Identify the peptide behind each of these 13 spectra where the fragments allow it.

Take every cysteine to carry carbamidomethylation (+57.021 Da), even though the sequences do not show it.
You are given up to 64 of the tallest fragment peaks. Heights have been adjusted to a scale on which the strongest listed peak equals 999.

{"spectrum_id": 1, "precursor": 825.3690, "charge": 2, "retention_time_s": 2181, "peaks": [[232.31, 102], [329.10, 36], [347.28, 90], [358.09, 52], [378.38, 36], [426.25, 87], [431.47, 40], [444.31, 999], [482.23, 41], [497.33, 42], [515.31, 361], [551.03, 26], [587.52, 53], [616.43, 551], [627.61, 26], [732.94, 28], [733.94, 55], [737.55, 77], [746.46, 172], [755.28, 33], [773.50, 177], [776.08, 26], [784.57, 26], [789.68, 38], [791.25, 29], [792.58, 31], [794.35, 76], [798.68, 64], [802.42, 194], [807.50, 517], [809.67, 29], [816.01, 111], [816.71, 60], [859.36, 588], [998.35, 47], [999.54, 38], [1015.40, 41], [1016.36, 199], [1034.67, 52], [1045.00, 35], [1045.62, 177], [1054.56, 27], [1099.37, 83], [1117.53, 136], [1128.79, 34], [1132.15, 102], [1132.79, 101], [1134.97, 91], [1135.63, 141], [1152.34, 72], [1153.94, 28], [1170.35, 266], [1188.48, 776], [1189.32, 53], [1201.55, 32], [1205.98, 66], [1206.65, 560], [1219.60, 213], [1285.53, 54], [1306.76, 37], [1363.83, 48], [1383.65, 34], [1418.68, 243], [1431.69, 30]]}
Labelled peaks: 232.31 -> y2+ | 347.28 -> y3+ | 444.31 -> y4+ | 515.31 -> y5+ | 616.43 -> y6+ | 802.42 -> y7+ | 859.36 -> y8+ | 1045.62 -> y9+ | 1132.79 -> y10+ | 1219.60 -> y11+ | 1306.76 -> y12+ | 1363.83 -> y13+ | 746.46 -> y14++ | 1034.67 -> b10+ | 1135.63 -> b11+ | 1206.65 -> b12+ | 1418.68 -> b14+ | 426.25 -> y4-H2O+ | 497.33 -> y5-H2O+ | 1201.55 -> y11-H2O+ | 773.50 -> b8-H2O+ | 1117.53 -> b11-H2O+
Leading candidate: TGQGSSSWGWTAPN[+0.9840]GR
ID confidence: confident
Modified residues: deamidation on N14; Formula: C70H100N22O25; Precursor mass error: +0.3 ppm; Cleavages seen: 13 of 15; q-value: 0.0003

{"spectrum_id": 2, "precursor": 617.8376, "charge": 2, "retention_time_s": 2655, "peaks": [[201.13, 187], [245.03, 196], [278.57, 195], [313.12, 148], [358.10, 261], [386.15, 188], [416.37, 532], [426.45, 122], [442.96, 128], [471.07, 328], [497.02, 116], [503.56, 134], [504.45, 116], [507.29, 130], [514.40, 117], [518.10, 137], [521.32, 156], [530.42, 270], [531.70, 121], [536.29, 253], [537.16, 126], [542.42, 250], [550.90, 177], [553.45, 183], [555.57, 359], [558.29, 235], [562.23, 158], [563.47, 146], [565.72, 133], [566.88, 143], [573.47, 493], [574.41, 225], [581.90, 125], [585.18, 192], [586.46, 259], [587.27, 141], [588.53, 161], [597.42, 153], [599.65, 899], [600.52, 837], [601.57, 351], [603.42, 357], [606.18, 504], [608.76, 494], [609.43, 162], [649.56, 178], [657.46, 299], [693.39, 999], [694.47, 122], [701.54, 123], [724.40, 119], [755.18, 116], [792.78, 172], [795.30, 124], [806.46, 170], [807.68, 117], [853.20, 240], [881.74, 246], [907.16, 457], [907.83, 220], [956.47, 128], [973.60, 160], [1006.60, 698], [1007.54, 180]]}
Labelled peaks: 606.18 -> y4+ | 693.39 -> y5+ | 806.46 -> y6+ | 1006.60 -> y8+ | 542.42 -> b5+ | 201.13 -> a2+ | 608.76 -> precursor-H2O++ | 694.47 -> y5+ isotope | 1007.54 -> y8+ isotope
Leading candidate: VEVTLSQW[+31.9898]LK
ID confidence: probable
Modified residues: dioxidation on W8; Formula: C56H91N13O18; Precursor mass error: +0.1 ppm; Cleavages seen: 4 of 9; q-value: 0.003

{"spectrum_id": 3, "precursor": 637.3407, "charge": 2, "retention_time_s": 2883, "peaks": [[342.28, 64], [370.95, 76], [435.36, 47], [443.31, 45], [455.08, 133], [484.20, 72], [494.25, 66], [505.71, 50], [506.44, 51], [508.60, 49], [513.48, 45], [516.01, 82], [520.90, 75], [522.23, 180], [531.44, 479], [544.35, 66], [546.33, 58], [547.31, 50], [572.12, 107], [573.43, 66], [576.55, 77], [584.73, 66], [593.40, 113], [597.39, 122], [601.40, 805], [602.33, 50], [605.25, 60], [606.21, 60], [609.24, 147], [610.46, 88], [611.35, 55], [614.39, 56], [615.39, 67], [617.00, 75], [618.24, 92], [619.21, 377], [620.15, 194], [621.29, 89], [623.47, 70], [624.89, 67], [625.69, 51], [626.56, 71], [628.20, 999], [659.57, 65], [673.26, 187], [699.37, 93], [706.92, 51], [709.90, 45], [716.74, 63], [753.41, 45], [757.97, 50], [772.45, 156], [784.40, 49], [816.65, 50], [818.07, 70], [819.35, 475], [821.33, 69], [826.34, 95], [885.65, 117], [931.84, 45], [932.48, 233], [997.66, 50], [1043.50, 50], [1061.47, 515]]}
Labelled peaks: 601.40 -> y5+ | 819.35 -> y6+ | 932.48 -> y7+ | 1061.47 -> y8+ | 531.44 -> y8++ | 342.28 -> b3+ | 455.08 -> b4+ | 673.26 -> b5+ | 1043.50 -> y8-H2O+ | 522.23 -> y8-H2O++ | 628.20 -> precursor-H2O++ | 602.33 -> y5+ isotope
Leading candidate: VIEIW[+31.9898]PDLTR
ID confidence: probable
Modified residues: dioxidation on W5; Formula: C58H92N14O18; Precursor mass error: -3.6 ppm; Cleavages seen: 4 of 9; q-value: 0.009

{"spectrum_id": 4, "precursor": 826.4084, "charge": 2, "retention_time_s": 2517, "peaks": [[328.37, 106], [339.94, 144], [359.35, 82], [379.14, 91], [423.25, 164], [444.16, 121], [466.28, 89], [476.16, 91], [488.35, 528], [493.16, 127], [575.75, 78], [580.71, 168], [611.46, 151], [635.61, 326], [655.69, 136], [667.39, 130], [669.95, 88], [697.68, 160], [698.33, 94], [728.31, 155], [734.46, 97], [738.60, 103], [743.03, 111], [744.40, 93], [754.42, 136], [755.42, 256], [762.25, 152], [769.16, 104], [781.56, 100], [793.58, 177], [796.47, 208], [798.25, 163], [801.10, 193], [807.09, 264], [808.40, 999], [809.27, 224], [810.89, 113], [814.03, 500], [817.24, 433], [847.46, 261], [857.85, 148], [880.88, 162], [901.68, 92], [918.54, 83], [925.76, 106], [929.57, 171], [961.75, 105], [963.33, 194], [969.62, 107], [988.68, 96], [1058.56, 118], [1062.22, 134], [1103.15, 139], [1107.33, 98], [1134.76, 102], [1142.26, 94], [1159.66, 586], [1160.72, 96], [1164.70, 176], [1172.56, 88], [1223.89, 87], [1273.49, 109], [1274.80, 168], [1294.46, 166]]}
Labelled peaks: none
Leading candidate: none found

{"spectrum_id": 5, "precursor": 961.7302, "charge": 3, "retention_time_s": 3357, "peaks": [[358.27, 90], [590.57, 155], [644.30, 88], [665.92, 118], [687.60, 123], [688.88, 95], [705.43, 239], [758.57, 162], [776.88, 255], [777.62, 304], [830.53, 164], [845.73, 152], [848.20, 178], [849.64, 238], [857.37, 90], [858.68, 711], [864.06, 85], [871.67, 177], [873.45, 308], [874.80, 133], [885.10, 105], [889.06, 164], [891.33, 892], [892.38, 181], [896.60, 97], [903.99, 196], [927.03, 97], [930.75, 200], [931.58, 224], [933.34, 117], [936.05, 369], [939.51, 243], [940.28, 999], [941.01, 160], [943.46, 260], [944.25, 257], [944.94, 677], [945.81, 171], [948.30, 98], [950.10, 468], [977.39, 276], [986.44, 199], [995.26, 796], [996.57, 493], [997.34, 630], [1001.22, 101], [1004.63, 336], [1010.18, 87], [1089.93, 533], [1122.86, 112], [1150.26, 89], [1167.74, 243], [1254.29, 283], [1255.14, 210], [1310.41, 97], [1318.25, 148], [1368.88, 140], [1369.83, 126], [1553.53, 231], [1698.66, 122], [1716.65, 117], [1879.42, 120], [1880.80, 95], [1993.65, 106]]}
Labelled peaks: 590.57 -> y5+ | 705.43 -> y6+ | 891.33 -> y7+ | 1004.63 -> y8+ | 1167.74 -> y9+ | 665.92 -> y10++ | 896.60 -> y14++ | 944.94 -> y15++ | 848.20 -> b8+ | 995.26 -> b9+ | 1553.53 -> b14+ | 777.62 -> b14++ | 1716.65 -> b15+ | 858.68 -> b15++ | 940.28 -> b16++ | 997.34 -> b17++ | 1089.93 -> b18++ | 1368.88 -> b23++ | 358.27 -> y3-H2O+ | 873.45 -> y7-H2O+ | 986.44 -> y8-H2O+ | 936.05 -> y15-H2O++ | 977.39 -> b9-H2O+ | 1698.66 -> b15-H2O+ | 931.58 -> b16-H2O++ | 892.38 -> y7+ isotope
Leading candidate: TPTSGCDEFPCDN[+0.9840]AYYLWDDVQTK
ID confidence: probable
Modified residues: deamidation on N13; Formula: C125H175N29O46S2; Precursor mass error: +0.0 ppm; Cleavages seen: 10 of 23; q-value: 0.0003; Protein's organism: Verticillium longisporum

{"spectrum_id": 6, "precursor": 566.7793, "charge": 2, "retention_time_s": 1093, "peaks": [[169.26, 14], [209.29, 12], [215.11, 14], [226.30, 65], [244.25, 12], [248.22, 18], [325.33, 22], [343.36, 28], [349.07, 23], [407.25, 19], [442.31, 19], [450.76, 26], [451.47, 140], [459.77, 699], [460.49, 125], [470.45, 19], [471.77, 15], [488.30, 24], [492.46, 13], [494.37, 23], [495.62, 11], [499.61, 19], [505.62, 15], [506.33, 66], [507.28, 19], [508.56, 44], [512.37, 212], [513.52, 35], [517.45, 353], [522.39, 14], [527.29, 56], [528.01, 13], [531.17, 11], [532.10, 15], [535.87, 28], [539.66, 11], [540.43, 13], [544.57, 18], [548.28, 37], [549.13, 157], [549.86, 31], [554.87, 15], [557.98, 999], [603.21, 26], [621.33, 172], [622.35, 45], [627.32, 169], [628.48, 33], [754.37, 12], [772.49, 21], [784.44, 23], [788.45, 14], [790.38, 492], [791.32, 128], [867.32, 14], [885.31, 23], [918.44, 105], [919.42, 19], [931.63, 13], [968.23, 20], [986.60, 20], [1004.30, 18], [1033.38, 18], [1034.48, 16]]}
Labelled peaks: 512.37 -> y4+ | 627.32 -> y5+ | 790.38 -> y6+ | 918.44 -> y7+ | 459.77 -> y7++ | 517.45 -> y8++ | 343.36 -> b3+ | 506.33 -> b4+ | 621.33 -> b5+ | 784.44 -> b6+ | 885.31 -> b7+ | 494.37 -> y4-H2O+ | 772.49 -> y6-H2O+ | 450.76 -> y7-H2O++ | 325.33 -> b3-H2O+ | 488.30 -> b4-H2O+ | 603.21 -> b5-H2O+ | 557.98 -> precursor-H2O++ | 507.28 -> b4+ isotope | 513.52 -> y4+ isotope | 622.35 -> b5+ isotope | 628.48 -> y5+ isotope | 791.32 -> y6+ isotope | 919.42 -> y7+ isotope
Leading candidate: VDKYDYTTK
ID confidence: confident
Modified residues: none; Formula: C51H77N11O18; Precursor mass error: -0.7 ppm; Cleavages seen: 7 of 8; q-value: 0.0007

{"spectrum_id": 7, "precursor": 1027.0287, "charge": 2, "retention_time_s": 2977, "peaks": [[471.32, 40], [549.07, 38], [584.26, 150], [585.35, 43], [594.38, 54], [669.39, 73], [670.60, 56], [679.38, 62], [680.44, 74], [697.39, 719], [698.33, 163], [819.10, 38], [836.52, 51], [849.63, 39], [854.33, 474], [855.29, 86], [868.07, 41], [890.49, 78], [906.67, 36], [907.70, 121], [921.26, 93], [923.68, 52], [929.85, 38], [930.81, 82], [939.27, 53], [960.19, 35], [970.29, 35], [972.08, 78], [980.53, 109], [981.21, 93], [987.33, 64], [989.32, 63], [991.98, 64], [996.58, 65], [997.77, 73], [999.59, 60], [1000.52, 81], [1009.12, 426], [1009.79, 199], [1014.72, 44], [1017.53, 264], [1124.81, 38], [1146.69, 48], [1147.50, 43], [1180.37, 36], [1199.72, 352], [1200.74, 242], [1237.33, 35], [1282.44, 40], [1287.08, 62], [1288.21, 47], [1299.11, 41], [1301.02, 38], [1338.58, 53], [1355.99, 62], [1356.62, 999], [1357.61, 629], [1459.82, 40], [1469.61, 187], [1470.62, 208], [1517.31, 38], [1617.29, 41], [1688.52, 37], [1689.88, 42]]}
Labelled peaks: 594.38 -> y7+ | 854.33 -> y9+ | 1017.53 -> y10+ | 1356.62 -> y13+ | 1469.61 -> y14+ | 471.32 -> b4+ | 584.26 -> b5+ | 697.39 -> b6+ | 907.70 -> b8+ | 1199.72 -> b10+ | 1459.82 -> b12+ | 1338.58 -> y13-H2O+ | 679.38 -> b6-H2O+ | 680.44 -> b6-NH3+ | 890.49 -> b8-NH3+ | 980.53 -> b18-H2O++ | 669.39 -> a6+ | 585.35 -> b5+ isotope | 698.33 -> b6+ isotope | 855.29 -> y9+ isotope | 1200.74 -> b10+ isotope | 1357.61 -> y13+ isotope | 1470.62 -> y14+ isotope
Leading candidate: LKNDILPLEYPYGTASTTG
ID confidence: confident
Modified residues: none; Formula: C93H145N21O31; Precursor mass error: +0.6 ppm; Cleavages seen: 7 of 18; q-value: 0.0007

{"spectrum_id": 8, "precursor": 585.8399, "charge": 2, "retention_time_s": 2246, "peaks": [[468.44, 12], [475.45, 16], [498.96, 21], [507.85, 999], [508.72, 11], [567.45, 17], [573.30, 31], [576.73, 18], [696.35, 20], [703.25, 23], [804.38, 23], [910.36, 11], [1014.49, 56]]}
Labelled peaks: 703.25 -> y6+ | 804.38 -> y7+ | 1014.49 -> y9+ | 507.85 -> y9++ | 696.35 -> b7+ | 498.96 -> y9-H2O++
Leading candidate: GVPITDLTINK
ID confidence: confident
Modified residues: none; Formula: C52H91N13O17; Precursor mass error: -0.3 ppm; Cleavages seen: 4 of 10; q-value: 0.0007

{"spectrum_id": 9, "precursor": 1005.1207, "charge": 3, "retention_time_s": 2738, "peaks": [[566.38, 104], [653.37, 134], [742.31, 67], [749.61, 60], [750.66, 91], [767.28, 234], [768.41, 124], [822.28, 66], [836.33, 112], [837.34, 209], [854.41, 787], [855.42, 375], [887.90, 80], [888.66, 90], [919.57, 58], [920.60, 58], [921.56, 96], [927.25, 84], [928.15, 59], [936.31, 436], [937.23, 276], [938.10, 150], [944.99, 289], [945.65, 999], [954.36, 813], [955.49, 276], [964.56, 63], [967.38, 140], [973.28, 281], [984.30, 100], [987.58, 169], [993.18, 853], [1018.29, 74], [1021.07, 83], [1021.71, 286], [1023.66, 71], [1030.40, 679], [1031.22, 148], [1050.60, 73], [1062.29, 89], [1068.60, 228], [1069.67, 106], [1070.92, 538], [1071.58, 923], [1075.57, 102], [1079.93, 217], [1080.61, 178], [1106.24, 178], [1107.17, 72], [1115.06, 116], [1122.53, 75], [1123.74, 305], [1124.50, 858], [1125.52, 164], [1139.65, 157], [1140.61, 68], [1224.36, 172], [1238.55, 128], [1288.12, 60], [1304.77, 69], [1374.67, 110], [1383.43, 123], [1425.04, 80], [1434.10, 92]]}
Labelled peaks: 566.38 -> y5+ | 653.37 -> y6+ | 767.28 -> y7+ | 854.41 -> y8+ | 967.38 -> y9+ | 1068.60 -> y10+ | 1139.65 -> y11+ | 1238.55 -> y12+ | 887.90 -> y17++ | 945.65 -> y18++ | 1030.40 -> y20++ | 1079.93 -> y21++ | 1288.12 -> y25++ | 742.31 -> b7+ | 954.36 -> b9+ | 1124.50 -> b11+ | 888.66 -> b17++ | 973.28 -> b19++ | 1123.74 -> b22++ | 1304.77 -> b25++ | 1434.10 -> b28++ | 836.33 -> y8-H2O+ | 1050.60 -> y10-H2O+ | 1122.53 -> y11-NH3+ | 964.56 -> b19-H2O++ | 1115.06 -> b22-H2O++ | 1374.67 -> b27-H2O++ | 1425.04 -> b28-H2O++ | 837.34 -> b8-H2O+ or y8-NH3+ | 768.41 -> y7+ isotope | 955.49 -> b9+ isotope | 1069.67 -> y10+ isotope | 1125.52 -> b11+ isotope | 1140.61 -> y11+ isotope
Leading candidate: AYGM[+15.9949]TSDLVGIN[+0.9840]SNYGDVATISNSCGTTK
ID confidence: possible
Next best: AYGM[+15.9949]TSDLVGINSN[+0.9840]YGDVATISNSCGTTK (unlikely)
The doubt is over which residue is modified.
Protein's organism: Verticillium longisporum

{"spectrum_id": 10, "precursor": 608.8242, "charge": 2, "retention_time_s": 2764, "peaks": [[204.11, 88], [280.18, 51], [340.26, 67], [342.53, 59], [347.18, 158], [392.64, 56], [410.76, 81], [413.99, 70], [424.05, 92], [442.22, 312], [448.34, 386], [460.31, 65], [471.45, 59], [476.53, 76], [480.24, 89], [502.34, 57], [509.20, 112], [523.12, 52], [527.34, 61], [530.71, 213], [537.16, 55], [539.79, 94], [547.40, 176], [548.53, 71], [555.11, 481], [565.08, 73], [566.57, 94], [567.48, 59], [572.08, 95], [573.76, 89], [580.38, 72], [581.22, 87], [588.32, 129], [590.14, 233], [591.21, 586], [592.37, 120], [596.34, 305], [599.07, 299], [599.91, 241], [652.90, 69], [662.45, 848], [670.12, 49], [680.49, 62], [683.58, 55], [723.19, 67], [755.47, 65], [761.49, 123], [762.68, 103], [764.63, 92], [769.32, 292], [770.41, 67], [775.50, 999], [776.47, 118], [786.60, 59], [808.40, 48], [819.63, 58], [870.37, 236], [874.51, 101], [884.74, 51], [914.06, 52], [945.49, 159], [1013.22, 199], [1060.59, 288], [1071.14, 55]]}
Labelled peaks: 204.11 -> y2+ | 347.18 -> y3+ | 448.34 -> y4+ | 547.40 -> y5+ | 662.45 -> y6+ | 775.50 -> y7+ | 945.49 -> y9+ | 1060.59 -> y10+ | 530.71 -> y10++ | 580.38 -> y11++ | 442.22 -> b5+ | 555.11 -> b6+ | 769.32 -> b8+ | 870.37 -> b9+ | 424.05 -> b5-H2O+ | 537.16 -> b6-H2O+ | 527.34 -> a6+ | 548.53 -> y5+ isotope | 770.41 -> b8+ isotope | 776.47 -> y7+ isotope
Leading candidate: GVDGLLDVTE[+14.0157]GK
ID confidence: probable
Modified residues: methylation on E10; Formula: C52H89N13O20; Precursor mass error: -0.7 ppm; Cleavages seen: 9 of 11; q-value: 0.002

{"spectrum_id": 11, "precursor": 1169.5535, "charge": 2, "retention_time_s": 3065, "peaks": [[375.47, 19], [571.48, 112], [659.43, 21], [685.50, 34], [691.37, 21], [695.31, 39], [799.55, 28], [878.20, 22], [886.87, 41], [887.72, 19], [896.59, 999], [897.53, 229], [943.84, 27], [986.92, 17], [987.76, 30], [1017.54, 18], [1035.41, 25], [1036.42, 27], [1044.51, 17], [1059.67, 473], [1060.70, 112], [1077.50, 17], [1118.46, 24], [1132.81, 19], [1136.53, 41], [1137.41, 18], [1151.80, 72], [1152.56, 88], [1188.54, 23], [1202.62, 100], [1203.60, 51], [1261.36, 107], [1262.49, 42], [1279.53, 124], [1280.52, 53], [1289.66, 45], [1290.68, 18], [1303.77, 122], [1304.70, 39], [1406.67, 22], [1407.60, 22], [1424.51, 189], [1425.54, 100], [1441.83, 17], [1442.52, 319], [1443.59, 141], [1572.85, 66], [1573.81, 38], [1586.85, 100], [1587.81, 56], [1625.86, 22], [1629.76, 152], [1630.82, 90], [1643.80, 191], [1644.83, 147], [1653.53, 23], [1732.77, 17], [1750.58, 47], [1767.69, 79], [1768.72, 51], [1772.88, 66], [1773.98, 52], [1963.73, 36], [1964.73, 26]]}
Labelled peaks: 571.48 -> y5+ | 685.50 -> y6+ | 799.55 -> y7+ | 896.59 -> y8+ | 1059.67 -> y9+ | 1202.62 -> y10+ | 1303.77 -> y11+ | 1586.85 -> y13+ | 1643.80 -> y14+ | 1772.88 -> y15+ | 886.87 -> y15++ | 695.31 -> b6+ | 1035.41 -> b9+ | 1136.53 -> b10+ | 1279.53 -> b11+ | 1442.52 -> b12+ | 1653.53 -> b14+ | 1767.69 -> b15+ | 1963.73 -> b17+ | 1017.54 -> b9-H2O+ | 1118.46 -> b10-H2O+ | 1261.36 -> b11-H2O+ | 1424.51 -> b12-H2O+ | 1750.58 -> b15-NH3+ | 897.53 -> y8+ isotope | 1060.70 -> y9+ isotope | 1137.41 -> b10+ isotope | 1203.60 -> y10+ isotope | 1262.49 -> b11-H2O+ isotope | 1280.52 -> b11+ isotope | 1304.70 -> y11+ isotope | 1425.54 -> b12-H2O+ isotope | 1443.59 -> b12+ isotope | 1587.81 -> y13+ isotope | 1644.83 -> y14+ isotope | 1768.72 -> b15+ isotope | 1773.98 -> y15+ isotope | 1964.73 -> b17+ isotope
Leading candidate: YSDSLEGPWTE[+14.0157]YPNNPVISR
ID confidence: probable
Modified residues: methylation on E11; Formula: C105H152N26O35; Precursor mass error: +0.5 ppm; Cleavages seen: 11 of 19; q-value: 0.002

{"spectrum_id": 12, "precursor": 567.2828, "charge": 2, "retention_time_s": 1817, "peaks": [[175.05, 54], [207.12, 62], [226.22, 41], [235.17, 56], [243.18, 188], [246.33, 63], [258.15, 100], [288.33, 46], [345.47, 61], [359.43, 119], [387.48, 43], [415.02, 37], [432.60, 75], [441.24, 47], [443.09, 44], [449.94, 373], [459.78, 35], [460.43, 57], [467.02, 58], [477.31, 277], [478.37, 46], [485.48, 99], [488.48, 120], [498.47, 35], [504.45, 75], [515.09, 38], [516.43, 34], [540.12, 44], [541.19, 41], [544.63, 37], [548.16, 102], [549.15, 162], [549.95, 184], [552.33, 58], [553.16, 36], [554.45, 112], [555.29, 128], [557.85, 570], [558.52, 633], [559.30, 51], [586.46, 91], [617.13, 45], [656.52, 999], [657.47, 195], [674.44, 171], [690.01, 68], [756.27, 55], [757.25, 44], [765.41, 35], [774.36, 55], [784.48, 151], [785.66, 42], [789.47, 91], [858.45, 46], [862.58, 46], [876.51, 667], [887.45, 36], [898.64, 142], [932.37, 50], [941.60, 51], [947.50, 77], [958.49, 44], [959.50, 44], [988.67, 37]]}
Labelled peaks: 175.05 -> y1+ | 288.33 -> y2+ | 488.48 -> y4+ | 674.44 -> y6+ | 789.47 -> y7+ | 876.51 -> y8+ | 947.50 -> y9+ | 258.15 -> b2+ | 959.50 -> b9+ | 858.45 -> y8-H2O+ | 558.52 -> precursor-H2O++
Leading candidate: WASN[+0.9840]GETVLR
ID confidence: confident
Modified residues: deamidation on N4; Formula: C49H76N14O17; Precursor mass error: -0.2 ppm; Cleavages seen: 7 of 9; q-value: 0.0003; Protein's organism: Verticillium longisporum

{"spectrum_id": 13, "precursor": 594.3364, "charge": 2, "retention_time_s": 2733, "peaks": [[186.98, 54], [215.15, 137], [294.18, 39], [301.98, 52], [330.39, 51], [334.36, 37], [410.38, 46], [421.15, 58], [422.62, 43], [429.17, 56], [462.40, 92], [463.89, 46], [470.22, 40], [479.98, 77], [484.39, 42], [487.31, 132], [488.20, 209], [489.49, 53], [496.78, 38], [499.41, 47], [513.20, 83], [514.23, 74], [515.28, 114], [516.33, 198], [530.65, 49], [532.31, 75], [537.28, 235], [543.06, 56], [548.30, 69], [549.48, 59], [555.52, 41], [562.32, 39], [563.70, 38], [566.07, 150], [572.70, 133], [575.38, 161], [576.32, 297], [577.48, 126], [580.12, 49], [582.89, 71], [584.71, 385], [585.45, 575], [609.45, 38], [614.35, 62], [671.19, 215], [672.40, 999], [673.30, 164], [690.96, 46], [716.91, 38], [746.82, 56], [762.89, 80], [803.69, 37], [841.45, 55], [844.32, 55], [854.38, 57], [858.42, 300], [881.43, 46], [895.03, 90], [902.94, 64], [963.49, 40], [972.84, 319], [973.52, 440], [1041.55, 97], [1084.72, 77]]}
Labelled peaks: 462.40 -> y4+ | 575.38 -> y5+ | 672.40 -> y6+ | 858.42 -> y7+ | 973.52 -> y8+ | 487.31 -> y8++ | 215.15 -> b2+ | 516.33 -> b4+ | 1041.55 -> b9+ | 841.45 -> y7-NH3+ | 488.20 -> a4+ | 585.45 -> precursor-H2O++ | 673.30 -> y6+ isotope
Leading candidate: LTN[+0.9840]WPITTLK
ID confidence: confident
Modified residues: deamidation on N3; Formula: C56H90N12O16; Precursor mass error: -1.3 ppm; Cleavages seen: 6 of 9; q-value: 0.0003

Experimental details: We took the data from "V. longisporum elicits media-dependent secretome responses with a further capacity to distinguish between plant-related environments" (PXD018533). The sample is from Verticillium longisporum. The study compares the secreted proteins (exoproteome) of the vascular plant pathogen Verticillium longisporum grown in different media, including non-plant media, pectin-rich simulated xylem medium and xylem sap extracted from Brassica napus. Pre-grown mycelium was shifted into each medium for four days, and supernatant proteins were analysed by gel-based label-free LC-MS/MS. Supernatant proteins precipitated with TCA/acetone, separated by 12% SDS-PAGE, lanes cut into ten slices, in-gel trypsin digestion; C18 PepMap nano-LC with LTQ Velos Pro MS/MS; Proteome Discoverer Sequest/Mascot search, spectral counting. The sample: strain: Vl43; material: culture supernatant (exoproteome); medium: simulated xylem medium; time: 4 days in test medium after 4 days pre-culture. Proteolysis: trypsin. Measured on LTQ Orbitrap Velos (CID). Fragments were measured at unit resolution, so match them within 0.5 m/z.